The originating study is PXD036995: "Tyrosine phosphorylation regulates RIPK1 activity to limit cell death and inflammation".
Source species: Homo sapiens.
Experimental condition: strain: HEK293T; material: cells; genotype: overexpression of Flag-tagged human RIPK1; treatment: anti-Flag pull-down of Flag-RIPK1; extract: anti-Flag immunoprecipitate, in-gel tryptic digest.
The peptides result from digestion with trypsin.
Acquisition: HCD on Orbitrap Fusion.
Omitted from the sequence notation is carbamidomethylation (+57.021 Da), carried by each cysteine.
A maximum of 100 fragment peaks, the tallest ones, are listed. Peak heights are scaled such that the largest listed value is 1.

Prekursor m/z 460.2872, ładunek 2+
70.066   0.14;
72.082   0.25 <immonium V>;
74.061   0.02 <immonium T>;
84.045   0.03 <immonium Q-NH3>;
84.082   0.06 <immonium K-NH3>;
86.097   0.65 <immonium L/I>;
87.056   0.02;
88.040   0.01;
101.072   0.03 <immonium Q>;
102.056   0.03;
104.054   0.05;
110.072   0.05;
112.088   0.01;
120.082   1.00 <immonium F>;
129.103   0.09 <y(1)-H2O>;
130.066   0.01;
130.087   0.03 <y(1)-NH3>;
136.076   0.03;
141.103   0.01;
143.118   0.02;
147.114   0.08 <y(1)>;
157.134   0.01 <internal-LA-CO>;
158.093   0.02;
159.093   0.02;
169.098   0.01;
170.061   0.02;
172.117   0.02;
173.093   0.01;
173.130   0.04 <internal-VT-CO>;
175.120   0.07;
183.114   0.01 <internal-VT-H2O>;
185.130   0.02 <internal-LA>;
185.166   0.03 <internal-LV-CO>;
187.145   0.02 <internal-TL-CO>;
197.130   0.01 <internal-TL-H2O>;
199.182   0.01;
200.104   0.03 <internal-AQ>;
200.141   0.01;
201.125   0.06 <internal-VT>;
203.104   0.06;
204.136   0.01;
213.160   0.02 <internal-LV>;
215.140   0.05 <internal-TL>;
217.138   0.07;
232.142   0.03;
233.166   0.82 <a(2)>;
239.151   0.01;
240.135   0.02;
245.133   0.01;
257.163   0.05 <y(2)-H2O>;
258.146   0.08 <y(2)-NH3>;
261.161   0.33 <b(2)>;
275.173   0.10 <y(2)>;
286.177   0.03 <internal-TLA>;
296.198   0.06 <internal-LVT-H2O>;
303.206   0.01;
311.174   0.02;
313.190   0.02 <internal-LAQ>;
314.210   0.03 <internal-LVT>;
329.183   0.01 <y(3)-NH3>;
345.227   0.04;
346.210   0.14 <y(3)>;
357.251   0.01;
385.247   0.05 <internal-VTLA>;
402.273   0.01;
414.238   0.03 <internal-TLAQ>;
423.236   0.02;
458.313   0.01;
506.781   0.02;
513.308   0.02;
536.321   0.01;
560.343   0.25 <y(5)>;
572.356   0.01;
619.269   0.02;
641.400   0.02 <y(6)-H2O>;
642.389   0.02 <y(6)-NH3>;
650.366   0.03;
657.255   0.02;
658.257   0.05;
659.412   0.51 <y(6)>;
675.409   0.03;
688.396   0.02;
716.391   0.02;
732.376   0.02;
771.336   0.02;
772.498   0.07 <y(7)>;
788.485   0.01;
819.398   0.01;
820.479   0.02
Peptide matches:
1. FLVTLAQK: almost certain, 99%
Modified residues: none
Theoretical neutral mass: 918.5539 Da
Error: +6.5 ppm
Cleavages seen: 6 of 7
Measured neutral mass: 918.560 Da
Order taken from the database: T4-L5